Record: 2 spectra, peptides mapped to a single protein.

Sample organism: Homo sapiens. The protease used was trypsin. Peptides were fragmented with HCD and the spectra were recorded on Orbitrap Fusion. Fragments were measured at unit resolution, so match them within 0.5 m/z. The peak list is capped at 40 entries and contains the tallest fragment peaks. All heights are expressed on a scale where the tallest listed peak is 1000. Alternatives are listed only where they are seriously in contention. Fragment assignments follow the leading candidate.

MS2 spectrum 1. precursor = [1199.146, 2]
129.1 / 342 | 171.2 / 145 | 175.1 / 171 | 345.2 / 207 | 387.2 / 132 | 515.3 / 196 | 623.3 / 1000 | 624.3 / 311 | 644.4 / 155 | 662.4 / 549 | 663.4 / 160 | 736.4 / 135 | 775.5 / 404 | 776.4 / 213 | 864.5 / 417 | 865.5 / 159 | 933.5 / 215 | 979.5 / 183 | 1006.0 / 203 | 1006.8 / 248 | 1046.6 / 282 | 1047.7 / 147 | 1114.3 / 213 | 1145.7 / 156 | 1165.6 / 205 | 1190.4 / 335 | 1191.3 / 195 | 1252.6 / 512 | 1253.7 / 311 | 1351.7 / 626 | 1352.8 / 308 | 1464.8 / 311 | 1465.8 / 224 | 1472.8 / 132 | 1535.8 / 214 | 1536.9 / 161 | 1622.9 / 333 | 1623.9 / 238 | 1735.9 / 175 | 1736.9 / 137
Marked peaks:
  623.3 y5
  1351.7 y12
  662.4 b6
  1252.6 y11
  864.5 y7
  775.5 b7
  1190.4 p-H2O^2+
  1622.9 y15
  624.3 y5 isotope
  1464.8 y13
  1253.7 y11 isotope
  1352.8 y12 isotope
  1046.6 b10
  1623.9 y15 isotope
  1465.8 y13 isotope
  933.5 b9
  1535.8 y14
  1114.3 y20^2+
  776.4 b7 isotope
  345.2 y3-H2O
  1165.6 y10
  1006.0 y18^2+
  515.3 b5
  979.5 y8
  1735.9 y16
  175.1 y1
  1536.9 y14 isotope
  663.4 b6 isotope
  865.5 y7 isotope
  1145.7 b11
  644.4 b6-H2O
  1047.7 b10 isotope
  171.2 b2
  1736.9 y16 isotope
  736.4 y6
  387.2 b4
Candidates:
1. AVTDKFLSAIVSSVDKIPYGMR: high

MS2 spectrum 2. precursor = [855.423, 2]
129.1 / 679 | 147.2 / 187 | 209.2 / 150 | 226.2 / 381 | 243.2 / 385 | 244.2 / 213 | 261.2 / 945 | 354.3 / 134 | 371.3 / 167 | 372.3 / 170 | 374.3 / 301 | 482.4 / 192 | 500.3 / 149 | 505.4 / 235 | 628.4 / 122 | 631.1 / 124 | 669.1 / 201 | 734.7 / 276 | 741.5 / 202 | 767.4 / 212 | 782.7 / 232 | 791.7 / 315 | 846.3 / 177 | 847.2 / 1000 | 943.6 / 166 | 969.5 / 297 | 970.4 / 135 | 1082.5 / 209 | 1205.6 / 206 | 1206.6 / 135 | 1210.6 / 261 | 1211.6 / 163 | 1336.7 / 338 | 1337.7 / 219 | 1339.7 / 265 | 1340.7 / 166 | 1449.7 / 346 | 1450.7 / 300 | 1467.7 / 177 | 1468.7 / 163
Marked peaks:
  261.2 y2
  129.1 y1-H2O
  243.2 b2
  226.2 b2-NH3
  1449.7 b12
  1336.7 b11
  791.7 y13^2+
  374.3 y3
  1450.7 b12 isotope
  969.5 y8
  734.7 y12^2+
  1339.7 y11
  1210.6 y10
  505.4 y4
  782.7 b13^2+ or y13-H2O^2+
  1337.7 b11 isotope
  767.4 y6
  1082.5 y9
  1205.6 b10
  741.5 b6
  669.1 b11^2+
  482.4 b4-H2O
  147.2 y1
  1467.7 y12
  846.3 p-H2O^2+
  371.3 b3
  943.6 b8
  1340.7 y11 isotope
  1211.6 y10 isotope
  1468.7 y12 isotope
  500.3 b4
  970.4 y8 isotope
  1206.6 b10 isotope
  354.3 b3-NH3
  628.4 b5
Candidates:
1. KNKEQLSDMMMINK: high

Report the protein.
Ras GTPase-activating-like protein IQGAP1 (IQGAP1, P46940).